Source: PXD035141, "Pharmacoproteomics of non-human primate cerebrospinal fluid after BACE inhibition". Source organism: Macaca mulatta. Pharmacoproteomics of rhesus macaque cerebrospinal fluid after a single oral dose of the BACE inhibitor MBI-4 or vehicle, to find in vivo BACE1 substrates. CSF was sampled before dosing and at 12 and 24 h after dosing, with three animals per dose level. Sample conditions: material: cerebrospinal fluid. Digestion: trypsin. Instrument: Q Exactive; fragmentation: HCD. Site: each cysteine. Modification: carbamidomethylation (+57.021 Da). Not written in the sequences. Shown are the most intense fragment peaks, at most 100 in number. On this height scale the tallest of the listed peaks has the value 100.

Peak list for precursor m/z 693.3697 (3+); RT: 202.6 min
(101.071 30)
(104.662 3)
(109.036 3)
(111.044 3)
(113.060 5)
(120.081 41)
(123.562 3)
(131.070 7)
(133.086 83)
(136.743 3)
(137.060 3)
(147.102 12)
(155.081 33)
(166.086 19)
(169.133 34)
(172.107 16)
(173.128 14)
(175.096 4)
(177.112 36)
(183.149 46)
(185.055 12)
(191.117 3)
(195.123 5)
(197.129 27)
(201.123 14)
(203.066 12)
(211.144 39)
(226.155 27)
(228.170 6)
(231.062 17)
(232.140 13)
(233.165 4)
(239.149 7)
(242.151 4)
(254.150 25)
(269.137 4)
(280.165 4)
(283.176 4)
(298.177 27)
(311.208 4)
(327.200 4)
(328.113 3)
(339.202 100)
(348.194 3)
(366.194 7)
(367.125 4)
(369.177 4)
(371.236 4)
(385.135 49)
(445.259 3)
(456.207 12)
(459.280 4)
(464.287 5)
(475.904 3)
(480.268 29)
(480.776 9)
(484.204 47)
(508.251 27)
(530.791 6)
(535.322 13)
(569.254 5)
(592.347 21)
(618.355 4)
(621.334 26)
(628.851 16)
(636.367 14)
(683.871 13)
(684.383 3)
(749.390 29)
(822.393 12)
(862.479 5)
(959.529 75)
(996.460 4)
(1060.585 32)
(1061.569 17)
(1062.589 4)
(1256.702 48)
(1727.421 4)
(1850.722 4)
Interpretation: DDPGVPLQPVTPLQLFEGR
Assignment confidence: 99%
PTMs: none; Formula: C94H148N24O29; Calculated monoisotopic mass: 2077.0844 Da; Matched intensity: 58%; Bond coverage: 12 of 18; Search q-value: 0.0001; Residues the ladder does not order: P6-Q8, P9-V10, F16-E17, G18-R19
Matched peaks: 339.202 (internal PLQ); 959.529 (y8); 385.135 (b4); 1256.702 (y11); 484.204 (b5); 120.081 (F immonium); 1060.585 (y9); 101.071 (Q immonium); 480.268 (y8++); 749.390 (y6); 298.177 (internal PVT); 508.251 (y4); 621.334 (y5); 254.150 (internal PGV); 592.347 (internal PGVPLQ); 231.062 (b2); 628.851 (y11++); 636.367 (internal PLQPVT); 535.322 (internal PLQPV); 232.140 (y2); 683.871 (y12-H2O++); 822.393 (b8); 203.066 (a2); 456.207 (a5); 366.194 (y6-H2O++); 530.791 (y9++); 464.287 (internal PGVPL); 862.479 (y7); 369.177 (internal DPGV); 367.125 (b4-H2O); 280.165 (internal PVT-H2O); 328.113 (b3)